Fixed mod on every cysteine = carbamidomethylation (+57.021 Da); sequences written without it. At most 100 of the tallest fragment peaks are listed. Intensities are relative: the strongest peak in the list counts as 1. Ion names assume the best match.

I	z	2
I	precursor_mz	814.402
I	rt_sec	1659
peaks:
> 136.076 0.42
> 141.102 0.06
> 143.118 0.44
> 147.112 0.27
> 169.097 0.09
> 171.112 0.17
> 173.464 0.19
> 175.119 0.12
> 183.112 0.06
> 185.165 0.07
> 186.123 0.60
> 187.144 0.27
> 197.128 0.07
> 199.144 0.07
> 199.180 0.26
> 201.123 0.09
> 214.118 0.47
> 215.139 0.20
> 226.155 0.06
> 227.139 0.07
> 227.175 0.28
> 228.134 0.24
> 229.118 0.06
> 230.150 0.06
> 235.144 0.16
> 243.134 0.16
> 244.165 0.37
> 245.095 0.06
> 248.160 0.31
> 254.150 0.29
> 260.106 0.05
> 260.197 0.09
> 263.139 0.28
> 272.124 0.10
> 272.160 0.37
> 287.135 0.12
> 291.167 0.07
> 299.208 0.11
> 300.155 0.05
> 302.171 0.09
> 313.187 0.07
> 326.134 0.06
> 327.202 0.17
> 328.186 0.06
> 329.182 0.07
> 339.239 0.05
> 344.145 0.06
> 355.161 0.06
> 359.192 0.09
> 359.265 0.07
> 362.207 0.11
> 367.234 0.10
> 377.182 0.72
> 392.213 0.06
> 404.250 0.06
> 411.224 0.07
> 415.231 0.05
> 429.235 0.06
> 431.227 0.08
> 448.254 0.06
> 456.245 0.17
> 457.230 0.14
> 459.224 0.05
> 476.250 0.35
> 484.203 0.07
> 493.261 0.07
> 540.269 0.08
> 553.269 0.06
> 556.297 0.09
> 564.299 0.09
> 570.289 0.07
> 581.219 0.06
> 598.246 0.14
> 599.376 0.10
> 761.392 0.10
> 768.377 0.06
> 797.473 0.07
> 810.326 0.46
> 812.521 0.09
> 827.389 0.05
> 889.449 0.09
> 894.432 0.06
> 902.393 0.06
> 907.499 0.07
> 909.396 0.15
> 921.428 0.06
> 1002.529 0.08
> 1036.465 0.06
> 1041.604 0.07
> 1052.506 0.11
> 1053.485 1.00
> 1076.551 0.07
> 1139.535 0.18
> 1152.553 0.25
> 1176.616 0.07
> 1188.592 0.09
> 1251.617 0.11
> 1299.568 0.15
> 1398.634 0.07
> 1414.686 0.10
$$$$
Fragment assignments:
570.289 → y5
827.389 → y7 +QE
1053.485 → y9 +PE
1152.553 → y10 +V
1251.617 → y11 +V
1414.686 → y12 +Y
214.118 → b2 +NV
377.182 → b3 +Y
476.250 → b4 +V
1036.465 → y9-NH3
459.224 → b4-NH3
186.123 → a2
448.254 → a4
355.161 → internal PEQ
362.207 → internal VYV
484.203 → internal PEQE
136.076 → Y immonium
Leading candidate: NVYVVPEQEKPDPN [0.80]
Measured neutral mass: 1626.789 Da

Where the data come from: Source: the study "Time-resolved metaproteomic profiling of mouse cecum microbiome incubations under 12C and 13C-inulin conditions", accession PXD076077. Digestion was done with trypsin. MS/MS on Orbitrap Fusion, fragmentation by HCD.